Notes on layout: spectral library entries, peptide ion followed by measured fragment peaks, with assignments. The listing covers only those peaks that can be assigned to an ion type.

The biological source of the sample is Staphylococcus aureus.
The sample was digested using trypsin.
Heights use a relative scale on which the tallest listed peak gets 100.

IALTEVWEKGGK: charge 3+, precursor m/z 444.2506
> 129.103 35 (y1-H2O+)
> 147.112 6 (y1+)
> 157.134 100 (a2+)
> 159.092 12 (Imm-W)
> 185.129 68 (b2+)
> 186.125 7 (y2-H2O+)
> 187.144 20 (internal-LT-CO)
> 197.129 16 (internal-LT-H2O)
> 203.103 16 (internal-TE-CO)
> 215.139 15 (internal-LT)
> 231.097 37 (internal-TE)
> 261.155 15 (y3+)
> 316.129 5 (internal-WE)
> 326.171 17 (internal-LTE-H2O)
> 330.166 10 (internal-TEV)
> 344.181 10 (internal-LTE)
> 389.251 25 (y4+)
> 402.224 12 (y7++)
> 457.740 9 (y8-H2O++)
> 466.745 9 (y8++)
> 508.266 7 (y9-H2O++)
> 517.269 48 (y9++)
> 518.293 23 (y5+)
> 564.806 9 (y10-H2O++)
> 573.812 25 (y10++)
> 600.323 10 (y11-H2O++)
> 609.329 19 (y11++)
> 704.373 73 (y6+)
> 803.441 50 (y7+)
> 914.472 6 (y8-H2O+)
> 932.486 34 (y8+)
> 1033.532 35 (y9+)
Estimated probability: 99%